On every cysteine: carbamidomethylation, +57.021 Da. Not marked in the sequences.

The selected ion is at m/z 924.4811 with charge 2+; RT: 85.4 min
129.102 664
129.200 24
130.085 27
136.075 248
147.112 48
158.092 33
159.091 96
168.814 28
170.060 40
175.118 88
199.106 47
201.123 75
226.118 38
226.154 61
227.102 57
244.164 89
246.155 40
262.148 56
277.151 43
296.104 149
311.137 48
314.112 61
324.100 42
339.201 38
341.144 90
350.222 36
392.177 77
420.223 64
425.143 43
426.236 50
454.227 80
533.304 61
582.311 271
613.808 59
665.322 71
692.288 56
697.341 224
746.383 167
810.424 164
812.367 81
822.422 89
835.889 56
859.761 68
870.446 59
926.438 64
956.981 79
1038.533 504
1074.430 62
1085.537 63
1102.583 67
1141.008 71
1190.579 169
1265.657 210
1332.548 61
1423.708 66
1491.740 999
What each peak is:
  175.118 y1
  582.311 y5
  812.367 y7
  1038.533 y9
  1265.657 y11
  1491.740 y13
  746.383 y13++
  697.341 b6
  810.424 b7
  158.092 y1-NH3
  454.227 y8-H2O++
  339.201 b3-H2O
  201.123 a2
  199.106 internal PE-CO
  226.154 internal KP
  227.102 internal PE
  341.144 internal PEN
Top candidate: DLKPENILLDDNGHVR (confidence 90%)
PTMs: none
Molecular formula: C79H130N24O27
Protein match: G protein-coupled receptor kinase (MEDL_46527, A0A8S3TJX5)
Species: Mytilus edulis
Precursor neutral mass: 1846.948 Da
Residues whose order the peaks leave open: D1-K3, P4-E5, N12-V15

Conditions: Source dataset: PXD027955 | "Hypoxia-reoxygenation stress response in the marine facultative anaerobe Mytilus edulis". Material from Mytilus edulis was analysed. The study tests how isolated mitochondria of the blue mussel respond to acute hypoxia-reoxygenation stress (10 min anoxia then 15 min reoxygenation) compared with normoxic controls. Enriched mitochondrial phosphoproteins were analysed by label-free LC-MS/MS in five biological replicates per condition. The sample: material: digestive gland mitochondria; extract: phosphoprotein enrichment; treatment: hypoxia-reoxygenation (10 min anoxia, 15 min reoxygenation). Proteins were cut into peptides with trypsin. MS instrument: Q Exactive.